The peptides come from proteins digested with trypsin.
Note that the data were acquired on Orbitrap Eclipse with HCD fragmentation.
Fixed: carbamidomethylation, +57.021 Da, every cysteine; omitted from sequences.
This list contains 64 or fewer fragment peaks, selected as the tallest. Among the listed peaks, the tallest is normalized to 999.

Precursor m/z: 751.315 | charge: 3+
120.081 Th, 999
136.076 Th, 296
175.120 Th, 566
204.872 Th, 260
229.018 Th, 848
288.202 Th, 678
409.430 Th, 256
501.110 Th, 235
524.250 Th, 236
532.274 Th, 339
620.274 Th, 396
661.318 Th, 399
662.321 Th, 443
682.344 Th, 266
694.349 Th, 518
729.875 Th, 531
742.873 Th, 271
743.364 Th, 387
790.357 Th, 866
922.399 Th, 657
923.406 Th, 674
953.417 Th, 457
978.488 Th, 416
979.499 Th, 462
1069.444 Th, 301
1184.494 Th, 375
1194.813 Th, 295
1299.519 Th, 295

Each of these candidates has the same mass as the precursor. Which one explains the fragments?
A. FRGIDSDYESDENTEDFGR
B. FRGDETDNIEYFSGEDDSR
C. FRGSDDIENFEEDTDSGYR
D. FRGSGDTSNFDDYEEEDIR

Answer: D
How many b and y ions does each candidate match? 1 for A, 1 for B, 1 for C and 10 for D.

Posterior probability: 99%
Peaks accounted for:
120.081 Imm-F
790.357 y6
288.202 y2
923.406 b9 iso1
922.399 b9
175.120 y1
953.417 y7
661.318 y5
620.274 b6
1184.494 b11
532.274 y4
136.076 Imm-Y
1299.519 b12